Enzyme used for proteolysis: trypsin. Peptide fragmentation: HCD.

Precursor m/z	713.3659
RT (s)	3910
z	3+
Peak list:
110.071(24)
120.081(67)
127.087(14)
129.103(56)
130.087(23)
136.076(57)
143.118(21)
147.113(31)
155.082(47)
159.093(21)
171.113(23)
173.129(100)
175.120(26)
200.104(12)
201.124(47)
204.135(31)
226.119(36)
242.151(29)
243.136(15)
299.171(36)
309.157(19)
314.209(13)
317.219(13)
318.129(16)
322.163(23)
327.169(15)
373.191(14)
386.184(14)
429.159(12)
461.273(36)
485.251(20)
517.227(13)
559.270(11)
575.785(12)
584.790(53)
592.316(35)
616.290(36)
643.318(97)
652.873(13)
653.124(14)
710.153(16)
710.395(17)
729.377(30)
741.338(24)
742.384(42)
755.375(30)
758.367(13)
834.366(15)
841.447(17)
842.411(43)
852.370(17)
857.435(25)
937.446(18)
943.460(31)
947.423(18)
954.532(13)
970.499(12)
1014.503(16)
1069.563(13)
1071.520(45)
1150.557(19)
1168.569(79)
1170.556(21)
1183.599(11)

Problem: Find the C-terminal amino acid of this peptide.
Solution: Lysine, symbol K.

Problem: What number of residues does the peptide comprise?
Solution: It has 20 residues.

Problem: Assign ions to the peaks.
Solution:
m/z 127.087: internal PG-CO
m/z 129.103: y1-H2O
m/z 130.087: y1-NH3
m/z 136.076: immonium Y
m/z 143.118: a2
m/z 147.113: y1
m/z 155.082: internal PG
m/z 159.093: immonium W
m/z 171.113: b2
m/z 173.129: internal SI-CO
m/z 200.104: internal AQ
m/z 201.124: internal SI
m/z 204.135: y2
m/z 226.119: internal PGA
m/z 242.151: internal LQ
m/z 299.171: b3
m/z 317.219: y3
m/z 318.129: internal WM
m/z 327.169: internal PGAT
m/z 373.191: internal MLQ
m/z 386.184: internal AQW
m/z 461.273: y5
m/z 485.251: b4
m/z 517.227: internal AQWM
m/z 559.270: internal QWML
m/z 575.785: y12-H2O++
m/z 584.790: y12++
m/z 592.316: y6
m/z 616.290: b5
m/z 729.377: b6
m/z 755.375: y7
m/z 842.411: y8
m/z 857.435: b7
m/z 943.460: y9
m/z 1014.503: y10
m/z 1071.520: y11
m/z 1150.557: y12-H2O
m/z 1168.569: y12

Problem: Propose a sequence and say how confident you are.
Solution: VAQWMLQIPGATSYMGSIGK (prob. 0.99)